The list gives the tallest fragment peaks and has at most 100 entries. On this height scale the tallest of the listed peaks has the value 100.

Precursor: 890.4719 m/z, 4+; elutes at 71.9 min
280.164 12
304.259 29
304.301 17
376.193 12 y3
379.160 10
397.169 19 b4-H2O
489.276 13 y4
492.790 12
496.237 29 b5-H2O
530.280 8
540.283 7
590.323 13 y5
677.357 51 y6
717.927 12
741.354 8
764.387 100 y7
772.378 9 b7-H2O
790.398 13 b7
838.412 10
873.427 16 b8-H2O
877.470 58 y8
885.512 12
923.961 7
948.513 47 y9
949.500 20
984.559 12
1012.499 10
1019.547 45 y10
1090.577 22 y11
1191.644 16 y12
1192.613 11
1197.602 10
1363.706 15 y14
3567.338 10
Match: DTPTVYLTPLVLGAAQDQVAAATATAAAISSTLNSR (fairly confident, 90%)
Modified residues: none
Formula: C154H256N42O54
Precursor error: +0.2 ppm
Explained intensity: 69%
Bond coverage: 12 of 35
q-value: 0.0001
Species: Toxoplasma gondii
Measured neutral mass: 3557.858 Da

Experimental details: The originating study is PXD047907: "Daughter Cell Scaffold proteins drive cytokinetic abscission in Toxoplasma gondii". This sample is of Toxoplasma gondii GT1 origin. Experimental condition: material: tachyzoites. Protein cleavage by trypsin. Spectra were acquired on Q Exactive.